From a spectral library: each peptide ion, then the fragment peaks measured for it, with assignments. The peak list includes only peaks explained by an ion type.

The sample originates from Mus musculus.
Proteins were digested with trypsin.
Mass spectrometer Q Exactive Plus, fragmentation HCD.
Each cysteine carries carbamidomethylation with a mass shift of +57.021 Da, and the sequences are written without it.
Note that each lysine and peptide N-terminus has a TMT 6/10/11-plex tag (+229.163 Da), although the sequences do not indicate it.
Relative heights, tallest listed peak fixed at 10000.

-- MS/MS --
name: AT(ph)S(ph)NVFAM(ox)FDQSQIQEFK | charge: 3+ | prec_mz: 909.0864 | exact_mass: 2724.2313
#m/z (Th),height,Ion
101.071,2308,imm(Q)
102.055,2175,imm(E)
120.081,9409,imm(F)
230.171,4956,whole tag
376.276,10000,y1
523.345,6040,y2
652.388,4487,y3
665.283,1342,b4-H3PO4
763.424,2133,y4-NH3
780.451,6221,y4
862.330,3157,b5
893.534,3313,y5
982.462,1231,b7-H3PO4
1009.395,1678,b6
1080.432,1598,b7
1108.626,1231,y7
Reliability: almost certain, 99%

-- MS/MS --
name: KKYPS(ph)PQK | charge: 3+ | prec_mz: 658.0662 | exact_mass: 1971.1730
#m/z (Th),height,Ion
230.170,2114,whole tag
376.276,872,y1
472.846,368,b2^2
554.380,1464,b3^2
601.388,2253,y3
625.407,10000,precursor-H3PO4^3
637.418,3523,b5-H3PO4^2
652.062,252,precursor-H2O^3
767.470,419,y5-H3PO4
Reliability: highly likely, 90%